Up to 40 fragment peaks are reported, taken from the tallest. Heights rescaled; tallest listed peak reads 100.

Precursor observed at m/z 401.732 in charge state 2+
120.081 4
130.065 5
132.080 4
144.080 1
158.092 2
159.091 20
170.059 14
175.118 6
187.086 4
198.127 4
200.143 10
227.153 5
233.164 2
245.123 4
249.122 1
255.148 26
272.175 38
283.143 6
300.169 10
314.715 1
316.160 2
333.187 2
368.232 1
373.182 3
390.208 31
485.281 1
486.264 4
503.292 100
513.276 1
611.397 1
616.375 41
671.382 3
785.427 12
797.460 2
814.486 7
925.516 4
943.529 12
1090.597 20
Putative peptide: WLLGASR
Match confidence: 99%
Alternative assignments: n/a
PTMs: none
Chemical formula: C37H59N11O9
Monoisotopic mass: 801.4497 Da
Intensity explained: 64%
Bonds covered: 5 of 6
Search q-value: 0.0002
Order not fixed by the main ion series: A5-S6
Ion assignments: 158.092 = y1-NH3, 159.091 = imm W, 175.118 = y1, 245.123 = y2-NH3, 272.175 = a2, 300.169 = b2, 316.160 = y3-NH3, 333.187 = y3, 373.182 = y4-NH3, 390.208 = y4, 485.281 = y5-H2O, 486.264 = y5-NH3, 503.292 = y5, 616.375 = y6

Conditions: Sample: Arabidopsis thaliana. Proteins were proteolysed with trypsin. For these measurements the instrument was Q Exactive. These are deconvoluted peaks, so an ion of higher charge, the precursor included, can appear at its 1+ m/z.